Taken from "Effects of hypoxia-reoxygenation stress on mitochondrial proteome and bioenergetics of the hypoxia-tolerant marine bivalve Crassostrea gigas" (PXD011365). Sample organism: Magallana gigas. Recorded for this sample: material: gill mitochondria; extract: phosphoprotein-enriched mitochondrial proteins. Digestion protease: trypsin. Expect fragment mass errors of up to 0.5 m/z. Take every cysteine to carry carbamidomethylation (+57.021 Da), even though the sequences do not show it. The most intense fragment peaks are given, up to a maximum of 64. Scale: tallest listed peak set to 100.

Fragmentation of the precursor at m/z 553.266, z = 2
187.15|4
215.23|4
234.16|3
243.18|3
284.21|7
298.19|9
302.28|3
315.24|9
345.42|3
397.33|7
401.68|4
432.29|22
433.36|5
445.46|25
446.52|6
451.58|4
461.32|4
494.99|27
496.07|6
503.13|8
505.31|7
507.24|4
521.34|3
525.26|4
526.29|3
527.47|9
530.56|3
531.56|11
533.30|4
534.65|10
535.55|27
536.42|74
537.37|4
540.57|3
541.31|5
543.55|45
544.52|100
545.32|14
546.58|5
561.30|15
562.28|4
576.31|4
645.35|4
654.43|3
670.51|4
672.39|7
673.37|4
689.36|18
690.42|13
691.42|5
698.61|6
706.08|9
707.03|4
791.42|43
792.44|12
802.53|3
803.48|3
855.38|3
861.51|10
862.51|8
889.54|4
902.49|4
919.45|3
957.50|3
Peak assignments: 234.16 y2 | 461.32 y4 | 576.31 y5 | 791.42 y7 | 919.45 y8 | 315.24 b2 | 645.35 b5 | 672.39 y6-H2O | 902.49 y8-NH3 | 298.19 b2-NH3 | 855.38 b7-NH3 | 544.52 precursor-H2O^2 | 792.44 y7 isotope
Candidate: WQTNDNISK
How sure: 99%
Other candidates: none
PTMs: none; Elemental formula: C47H72N14O17; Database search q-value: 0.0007